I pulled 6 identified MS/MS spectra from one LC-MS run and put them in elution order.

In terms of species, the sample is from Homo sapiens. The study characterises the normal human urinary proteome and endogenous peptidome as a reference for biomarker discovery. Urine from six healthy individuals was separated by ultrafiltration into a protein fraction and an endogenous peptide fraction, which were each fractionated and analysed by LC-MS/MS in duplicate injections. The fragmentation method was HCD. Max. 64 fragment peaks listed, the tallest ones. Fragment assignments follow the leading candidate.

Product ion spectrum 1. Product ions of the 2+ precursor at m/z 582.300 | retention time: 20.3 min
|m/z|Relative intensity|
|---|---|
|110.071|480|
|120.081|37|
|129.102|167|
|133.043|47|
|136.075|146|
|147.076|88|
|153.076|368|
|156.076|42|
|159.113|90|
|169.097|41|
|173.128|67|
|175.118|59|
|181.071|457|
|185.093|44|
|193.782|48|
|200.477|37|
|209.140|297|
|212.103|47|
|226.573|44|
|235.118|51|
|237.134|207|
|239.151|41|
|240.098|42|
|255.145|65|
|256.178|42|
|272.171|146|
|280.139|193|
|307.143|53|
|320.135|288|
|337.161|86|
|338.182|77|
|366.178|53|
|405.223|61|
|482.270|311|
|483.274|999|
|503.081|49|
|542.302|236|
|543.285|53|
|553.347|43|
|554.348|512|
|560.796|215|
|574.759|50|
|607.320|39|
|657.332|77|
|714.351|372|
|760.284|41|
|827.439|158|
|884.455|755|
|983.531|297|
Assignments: {"884.455": "y9", "110.071": "H immonium", "181.071": "b1", "714.351": "y7", "153.076": "a1", "983.531": "y10", "542.302": "y5", "280.139": "b2", "827.439": "y8", "272.171": "y2", "337.161": "b3", "657.332": "y6", "255.145": "y2-NH3", "175.118": "y1"}
Peptide call: [Carbamyl]-HVGLGDAAQPR 99%
Elemental formula: C48H78N18O16; Calculated mass: 1162.5843 Da; Cleavages seen: 8 of 10; Source protein: Extracellular sulfatase Sulf-2 (SULF2, Q8IWU5); Species: Homo sapiens; Measured neutral mass: 1162.585 Da

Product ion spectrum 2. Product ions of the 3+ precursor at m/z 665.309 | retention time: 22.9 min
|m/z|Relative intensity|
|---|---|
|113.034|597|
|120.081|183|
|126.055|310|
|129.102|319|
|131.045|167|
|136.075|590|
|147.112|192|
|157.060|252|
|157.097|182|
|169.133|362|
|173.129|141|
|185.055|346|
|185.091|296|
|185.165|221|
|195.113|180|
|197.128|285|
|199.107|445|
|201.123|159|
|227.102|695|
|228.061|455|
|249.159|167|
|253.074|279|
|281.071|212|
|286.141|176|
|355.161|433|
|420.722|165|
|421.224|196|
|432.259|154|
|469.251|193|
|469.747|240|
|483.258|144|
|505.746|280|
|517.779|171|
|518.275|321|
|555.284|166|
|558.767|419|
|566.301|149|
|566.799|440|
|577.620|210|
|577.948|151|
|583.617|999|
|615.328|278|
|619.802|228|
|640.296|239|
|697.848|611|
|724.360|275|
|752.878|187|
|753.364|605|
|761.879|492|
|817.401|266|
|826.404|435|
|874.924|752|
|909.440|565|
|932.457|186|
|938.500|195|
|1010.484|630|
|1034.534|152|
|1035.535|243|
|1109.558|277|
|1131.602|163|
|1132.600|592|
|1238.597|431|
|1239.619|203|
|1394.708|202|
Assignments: {"583.617": "y15+++", "874.924": "y15++", "227.102": "int. PE", "1010.484": "y8", "697.848": "y12++", "753.364": "y13-NH3++", "136.075": "Y immonium", "909.440": "y7", "761.879": "y13++", "228.061": "b2-H2O", "199.107": "int. PE-CO", "826.404": "y14++", "355.161": "int. PEQ", "1238.597": "y10", "129.102": "y1-H2O", "505.746": "y8++", "1109.558": "y9", "724.360": "y5", "817.401": "y14-H2O++", "640.296": "int. PEQGVE", "619.802": "y10++", "147.112": "y1", "752.878": "y13-H2O++", "157.097": "int. GV", "286.141": "int. GVE", "131.045": "b1", "555.284": "y9++", "201.123": "int. VT", "432.259": "y3", "173.129": "int. VT-CO"}
Peptide call: [Carbamyl]-SDPEQGVEVTGQYEREK 99%
Elemental formula: C82H128N24O34; Calculated mass: 1992.9025 Da; Cleavages seen: 12 of 16; Source protein: Inter-alpha-trypsin inhibitor heavy chain H4 (ITIH4, Q14624); Species: Homo sapiens; Measured neutral mass: 1992.905 Da

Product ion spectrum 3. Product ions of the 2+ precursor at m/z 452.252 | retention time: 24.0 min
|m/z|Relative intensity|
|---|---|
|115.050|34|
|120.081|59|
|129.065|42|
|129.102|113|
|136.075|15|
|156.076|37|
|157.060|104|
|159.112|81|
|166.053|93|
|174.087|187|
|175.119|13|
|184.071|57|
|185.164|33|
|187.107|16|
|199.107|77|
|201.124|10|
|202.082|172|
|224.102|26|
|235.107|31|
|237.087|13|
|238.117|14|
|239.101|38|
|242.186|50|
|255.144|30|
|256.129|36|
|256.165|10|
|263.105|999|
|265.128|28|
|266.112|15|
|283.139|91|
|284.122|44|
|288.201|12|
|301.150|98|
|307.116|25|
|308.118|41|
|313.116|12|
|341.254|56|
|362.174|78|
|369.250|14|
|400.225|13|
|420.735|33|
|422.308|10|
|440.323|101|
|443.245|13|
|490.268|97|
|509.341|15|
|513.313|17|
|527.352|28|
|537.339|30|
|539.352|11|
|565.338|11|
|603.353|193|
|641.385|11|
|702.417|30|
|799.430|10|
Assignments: {"263.105": "y2", "603.353": "y5", "174.087": "a2", "202.082": "b2", "440.323": "int. VIKV", "301.150": "b3", "490.268": "y4", "166.053": "y1", "283.139": "b3-H2O", "159.112": "int. SV-CO", "362.174": "y3", "199.107": "y2-CH4SO", "184.071": "b2-H2O", "341.254": "int. VIK", "242.186": "int. IK", "284.122": "b3-NH3", "702.417": "y6", "187.107": "int. SV", "443.245": "precursor-H2O++", "539.352": "y5-CH4SO"}
Peptide call: NSVIKVPM[Oxidation] 99%
Elemental formula: C39H70N10O12S; Calculated mass: 902.4895 Da; Cleavages seen: 6 of 7; Source protein: Plasma protease C1 inhibitor (SERPING1, P05155); Species: Homo sapiens; Measured neutral mass: 902.489 Da

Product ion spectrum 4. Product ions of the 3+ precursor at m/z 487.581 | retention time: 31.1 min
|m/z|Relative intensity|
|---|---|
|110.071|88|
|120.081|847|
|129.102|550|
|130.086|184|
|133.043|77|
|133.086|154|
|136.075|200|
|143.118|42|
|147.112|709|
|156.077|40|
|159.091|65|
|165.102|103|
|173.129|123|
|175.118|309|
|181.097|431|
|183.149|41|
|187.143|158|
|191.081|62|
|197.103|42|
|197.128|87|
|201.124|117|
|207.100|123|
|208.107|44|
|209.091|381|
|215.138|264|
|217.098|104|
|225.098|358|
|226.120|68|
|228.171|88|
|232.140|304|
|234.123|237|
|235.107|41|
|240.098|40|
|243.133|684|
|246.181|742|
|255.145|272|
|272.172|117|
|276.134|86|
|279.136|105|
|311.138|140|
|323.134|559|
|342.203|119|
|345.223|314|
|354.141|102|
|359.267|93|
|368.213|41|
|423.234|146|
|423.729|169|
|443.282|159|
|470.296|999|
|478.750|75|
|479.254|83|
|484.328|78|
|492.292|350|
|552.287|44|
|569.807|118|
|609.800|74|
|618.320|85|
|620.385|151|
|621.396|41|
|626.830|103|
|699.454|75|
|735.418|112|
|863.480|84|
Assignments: {"120.081": "F immonium", "323.134": "b3", "181.097": "a2", "209.091": "b2", "492.292": "y4", "345.223": "y3", "175.118": "y1", "232.140": "y2", "423.729": "y7-NH3++", "620.385": "y5", "423.234": "y7-H2O++", "569.807": "y9++", "735.418": "y6", "626.830": "y10++", "618.320": "y10-NH3++", "863.480": "y7", "191.081": "b2-H2O", "368.213": "y6++"}
Peptide call: [Gln->pyro-Glu]-QPNFQQDKFLGR 99%
Elemental formula: C66H97N19O19; Calculated mass: 1459.7208 Da; Cleavages seen: 9 of 11; Source protein: Prostaglandin-H2 D-isomerase (PTGDS, P41222); Species: Homo sapiens; Measured neutral mass: 1459.721 Da

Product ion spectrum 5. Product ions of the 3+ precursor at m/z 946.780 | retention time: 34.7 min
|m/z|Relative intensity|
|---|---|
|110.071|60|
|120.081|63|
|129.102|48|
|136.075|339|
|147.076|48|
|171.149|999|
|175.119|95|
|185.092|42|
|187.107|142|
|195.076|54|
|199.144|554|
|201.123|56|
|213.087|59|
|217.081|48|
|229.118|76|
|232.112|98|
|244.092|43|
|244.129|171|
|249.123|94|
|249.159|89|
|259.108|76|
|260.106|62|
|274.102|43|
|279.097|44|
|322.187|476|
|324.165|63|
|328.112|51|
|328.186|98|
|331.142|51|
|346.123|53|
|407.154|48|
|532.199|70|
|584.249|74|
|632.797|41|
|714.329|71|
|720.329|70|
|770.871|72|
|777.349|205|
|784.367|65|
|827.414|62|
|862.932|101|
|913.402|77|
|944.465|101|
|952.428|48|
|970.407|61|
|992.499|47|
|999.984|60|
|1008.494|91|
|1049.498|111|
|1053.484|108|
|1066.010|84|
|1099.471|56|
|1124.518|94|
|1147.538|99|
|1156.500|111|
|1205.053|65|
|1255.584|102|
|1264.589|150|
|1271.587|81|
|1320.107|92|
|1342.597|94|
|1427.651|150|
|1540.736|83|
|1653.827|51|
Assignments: {"171.149": "a2", "199.144": "b2", "322.187": "y2", "136.075": "Y immonium", "777.349": "y7", "1264.589": "y12", "1427.651": "y13", "1049.498": "y10", "1255.584": "y22++", "862.932": "y16++", "944.465": "y17++", "1147.538": "y20++", "328.186": "b3", "175.119": "y1", "1320.107": "y23++", "1008.494": "y18++", "1066.010": "y19++", "1540.736": "y14", "229.118": "int. VE", "770.871": "y14++", "714.329": "y13++", "720.329": "y6", "1205.053": "y21++", "120.081": "F immonium", "827.414": "y15++", "999.984": "y18-NH3++", "201.123": "int. VE-CO", "346.123": "int. ETD", "1653.827": "y15", "328.112": "int. ETD-H2O", "407.154": "int. YDQ", "217.081": "int. TD", "279.097": "int. DY", "244.092": "int. DQ", "632.797": "y12++"}
Peptide call: VVETDYDQYALLYSQGSKGPGEDFR isolated at M+1 90%
Elemental formula: C126H185N31O44; Calculated mass: 2836.3192 Da; Cleavages seen: 17 of 24; Source protein: Prostaglandin-H2 D-isomerase (PTGDS, P41222); Species: Homo sapiens; Measured neutral mass: 2837.318 Da (M+1 peak)

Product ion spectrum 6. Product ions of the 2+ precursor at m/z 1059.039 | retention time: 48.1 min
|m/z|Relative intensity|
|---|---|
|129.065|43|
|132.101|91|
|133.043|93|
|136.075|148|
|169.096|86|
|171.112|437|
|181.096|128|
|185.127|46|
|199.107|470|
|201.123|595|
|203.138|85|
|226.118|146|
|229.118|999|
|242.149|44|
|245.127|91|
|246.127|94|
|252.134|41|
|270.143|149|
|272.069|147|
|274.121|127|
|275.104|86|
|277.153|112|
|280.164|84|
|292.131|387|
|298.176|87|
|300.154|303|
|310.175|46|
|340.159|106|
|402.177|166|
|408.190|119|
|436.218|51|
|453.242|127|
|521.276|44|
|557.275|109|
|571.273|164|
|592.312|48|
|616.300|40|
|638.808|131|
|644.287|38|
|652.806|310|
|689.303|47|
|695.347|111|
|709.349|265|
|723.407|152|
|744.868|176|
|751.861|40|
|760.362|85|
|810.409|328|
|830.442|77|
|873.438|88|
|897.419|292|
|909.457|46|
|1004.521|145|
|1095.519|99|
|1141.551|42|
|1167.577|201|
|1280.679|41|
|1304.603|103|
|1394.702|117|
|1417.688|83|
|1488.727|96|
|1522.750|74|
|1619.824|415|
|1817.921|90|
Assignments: {"229.118": "b2", "201.123": "a2", "1619.824": "y15", "810.409": "y15++", "300.154": "b3", "1167.577": "y10", "723.407": "y6", "270.143": "int. APT", "136.075": "Y immonium", "226.118": "int. PGA", "1004.521": "y9", "453.242": "int. PGANL", "408.190": "int. PFY", "1394.702": "y12", "340.159": "int. PGAN", "132.101": "y1", "1817.921": "y17", "203.138": "y2", "1522.750": "y14", "592.312": "int. PFYLA", "185.127": "y2-H2O", "909.457": "y17++", "521.276": "int. PFYL", "252.134": "int. APT-H2O", "1280.679": "y11"}
Peptide call: DLAPTPGANLYGSHPFYLAL 99%
Elemental formula: C100H145N23O28; Calculated mass: 2116.0629 Da; Cleavages seen: 11 of 19; Source protein: Lysosomal alpha-glucosidase (GAA, P10253); Species: Homo sapiens; Measured neutral mass: 2116.063 Da